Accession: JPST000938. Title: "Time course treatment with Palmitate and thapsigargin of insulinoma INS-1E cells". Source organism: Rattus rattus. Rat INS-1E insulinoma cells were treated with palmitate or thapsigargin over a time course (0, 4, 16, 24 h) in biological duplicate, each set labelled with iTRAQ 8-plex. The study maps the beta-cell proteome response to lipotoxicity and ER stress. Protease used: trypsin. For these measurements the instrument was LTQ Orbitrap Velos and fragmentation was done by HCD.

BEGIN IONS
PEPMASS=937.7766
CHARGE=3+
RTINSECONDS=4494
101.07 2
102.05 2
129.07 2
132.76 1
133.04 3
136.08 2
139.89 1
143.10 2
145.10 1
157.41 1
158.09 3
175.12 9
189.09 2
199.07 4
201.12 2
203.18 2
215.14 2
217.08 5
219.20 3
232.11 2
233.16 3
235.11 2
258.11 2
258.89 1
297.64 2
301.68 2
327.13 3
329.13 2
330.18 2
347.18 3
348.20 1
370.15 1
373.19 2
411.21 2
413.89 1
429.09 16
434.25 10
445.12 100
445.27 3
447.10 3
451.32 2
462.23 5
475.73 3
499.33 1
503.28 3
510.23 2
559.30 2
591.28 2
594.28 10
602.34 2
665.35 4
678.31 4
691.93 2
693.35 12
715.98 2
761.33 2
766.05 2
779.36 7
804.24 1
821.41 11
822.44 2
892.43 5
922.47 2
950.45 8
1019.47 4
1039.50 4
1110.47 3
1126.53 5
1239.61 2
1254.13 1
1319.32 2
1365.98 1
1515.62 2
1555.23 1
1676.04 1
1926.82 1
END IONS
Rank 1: (itraq8)-EC(cam)VQEC(cam)VSEFISFITSEASER
Confidence in the match: confident, 99%
Other candidates: -
Theoretical neutral mass: 2810.3046 Da; Mass error: +1.2 ppm; Backbone bonds with an ion: 15 of 20; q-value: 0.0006
Peak labels:
  101.07 imm. Q
  102.05 imm. E
  133.04 imm. C(cam)
  158.09 y1-17
  175.12 y1
  373.19 y3-18
  434.25 b1
  462.23 y4
  591.28 y5
  594.28 b2
  665.35 a3
  678.31 y6
  693.35 b3
  761.33 y7-18
  779.36 y7
  821.41 b4
  892.43 y8
  922.47 a5
  950.45 b5
  1039.50 y9
  1110.47 b6
  1126.53 y10
  1239.61 y11